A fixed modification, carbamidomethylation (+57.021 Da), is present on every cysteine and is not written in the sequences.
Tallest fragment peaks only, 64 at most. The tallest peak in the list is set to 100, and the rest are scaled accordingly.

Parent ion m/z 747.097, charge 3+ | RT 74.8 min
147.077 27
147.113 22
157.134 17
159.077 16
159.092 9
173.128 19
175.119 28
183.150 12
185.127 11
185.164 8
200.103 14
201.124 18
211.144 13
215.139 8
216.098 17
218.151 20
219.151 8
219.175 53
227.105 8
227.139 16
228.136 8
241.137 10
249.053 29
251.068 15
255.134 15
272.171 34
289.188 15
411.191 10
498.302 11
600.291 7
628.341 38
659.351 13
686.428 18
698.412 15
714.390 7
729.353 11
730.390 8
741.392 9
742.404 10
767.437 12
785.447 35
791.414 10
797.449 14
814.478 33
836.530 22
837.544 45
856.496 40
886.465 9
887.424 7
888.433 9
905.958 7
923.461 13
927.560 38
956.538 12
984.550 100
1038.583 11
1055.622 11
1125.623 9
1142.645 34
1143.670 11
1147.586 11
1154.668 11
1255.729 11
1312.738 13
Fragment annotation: 984.550 b9, 856.496 b8, 927.560 y8, 785.447 b7, 1142.645 y10, 814.478 y7, 147.113 y1, 218.151 y2, 686.428 y6, 201.124 y2-NH3, 157.134 internal LA-CO, 216.098 internal SQ, 159.077 internal SA, 698.412 b6, 289.188 y3, 200.103 internal AQ, 797.449 y7-NH3, 1312.738 b12, 767.437 b7-H2O, 1055.622 y9, 1255.729 y11, 185.127 internal LA, 1038.583 y9-NH3, 498.302 b4, 1125.623 y10-NH3
Candidates: {"IRIDSLSAQLSQLQK(fo)QLAAK": "90%"}
Chemical formula: C97H171N29O31
Calculated monoisotopic mass: 2238.2696 Da
Matched intensity: 48%
Bond coverage: 13 of 19
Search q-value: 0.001
Protein: Prelamin-A/C (LMNA, P02545)
Location: 297-316
Organism: Homo sapiens
Observed mass: 2238.269 Da
Stretches of unproven order: I1-D4, S5-L6, K15-L17

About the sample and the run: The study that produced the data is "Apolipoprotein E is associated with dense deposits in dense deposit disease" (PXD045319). The sample originates from Homo sapiens. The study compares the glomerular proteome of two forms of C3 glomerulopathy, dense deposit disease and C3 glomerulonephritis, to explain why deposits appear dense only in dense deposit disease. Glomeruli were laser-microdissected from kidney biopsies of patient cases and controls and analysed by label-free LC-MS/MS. Experimental condition: material: laser-microdissected glomeruli (FFPE kidney biopsy); clinical group: C3 glomerulonephritis. The digesting enzyme was trypsin.